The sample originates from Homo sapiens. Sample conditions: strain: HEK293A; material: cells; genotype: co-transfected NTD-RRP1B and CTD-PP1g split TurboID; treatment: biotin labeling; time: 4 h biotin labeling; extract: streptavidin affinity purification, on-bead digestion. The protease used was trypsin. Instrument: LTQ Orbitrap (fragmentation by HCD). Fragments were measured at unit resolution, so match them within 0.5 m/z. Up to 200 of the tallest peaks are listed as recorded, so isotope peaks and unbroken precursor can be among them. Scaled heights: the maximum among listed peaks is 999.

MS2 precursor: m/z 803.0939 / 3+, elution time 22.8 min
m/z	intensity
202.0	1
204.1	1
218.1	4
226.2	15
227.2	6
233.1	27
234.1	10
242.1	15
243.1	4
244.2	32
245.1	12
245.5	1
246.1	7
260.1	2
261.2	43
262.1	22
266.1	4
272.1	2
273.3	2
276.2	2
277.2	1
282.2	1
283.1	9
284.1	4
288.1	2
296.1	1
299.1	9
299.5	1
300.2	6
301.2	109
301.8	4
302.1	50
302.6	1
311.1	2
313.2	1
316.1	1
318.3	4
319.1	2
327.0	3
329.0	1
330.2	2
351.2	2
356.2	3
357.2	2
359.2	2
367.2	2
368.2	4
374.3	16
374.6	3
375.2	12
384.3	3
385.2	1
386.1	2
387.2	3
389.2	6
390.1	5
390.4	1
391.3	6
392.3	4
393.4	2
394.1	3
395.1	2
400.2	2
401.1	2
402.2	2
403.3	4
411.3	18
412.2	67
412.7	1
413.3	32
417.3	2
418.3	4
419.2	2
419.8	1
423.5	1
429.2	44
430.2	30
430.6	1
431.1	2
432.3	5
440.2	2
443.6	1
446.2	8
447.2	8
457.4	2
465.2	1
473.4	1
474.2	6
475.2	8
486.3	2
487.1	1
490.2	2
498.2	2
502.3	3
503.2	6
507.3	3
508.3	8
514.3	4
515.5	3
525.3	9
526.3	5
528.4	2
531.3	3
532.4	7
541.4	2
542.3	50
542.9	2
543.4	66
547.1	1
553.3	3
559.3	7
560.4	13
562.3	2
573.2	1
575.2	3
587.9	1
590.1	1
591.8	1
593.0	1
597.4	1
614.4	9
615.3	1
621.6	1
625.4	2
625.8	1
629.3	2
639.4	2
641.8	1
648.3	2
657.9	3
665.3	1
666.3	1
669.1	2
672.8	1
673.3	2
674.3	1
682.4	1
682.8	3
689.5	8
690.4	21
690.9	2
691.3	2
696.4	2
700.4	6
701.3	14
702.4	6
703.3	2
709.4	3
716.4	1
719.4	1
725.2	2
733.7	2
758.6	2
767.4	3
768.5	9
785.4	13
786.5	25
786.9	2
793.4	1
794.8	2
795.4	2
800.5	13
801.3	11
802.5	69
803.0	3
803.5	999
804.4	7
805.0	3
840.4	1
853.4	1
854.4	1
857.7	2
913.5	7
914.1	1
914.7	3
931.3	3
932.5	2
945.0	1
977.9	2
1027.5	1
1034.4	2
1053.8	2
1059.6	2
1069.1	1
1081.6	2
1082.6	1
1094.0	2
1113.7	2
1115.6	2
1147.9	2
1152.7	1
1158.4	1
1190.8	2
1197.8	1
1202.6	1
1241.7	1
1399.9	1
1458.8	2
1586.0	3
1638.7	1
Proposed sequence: NMTAEFKKTDKSILVSPTGPSR
Confidence: 0.90
Precursor error: +0.9 ppm; Share of listed intensity explained: 7%; Bonds covered: 7 of 21; Species: Homo sapiens; Measured neutral mass: 2406.260 Da; Order not fixed by the main ion series: N1-M2, T3-A4, E5-K7, K8-I13, P17-R22
Peak identities: 614.4 = y6+, 701.3 = y7+, 800.5 = y8+, 913.5 = y9+, 1586.0 = y15+, 1081.6 = y20++, 418.3 = b4+, 412.2 = b7++, 244.2 = y2-H2O+, 218.1 = a2+, 615.3 = y6+ 13C, 702.4 = y7+ 13C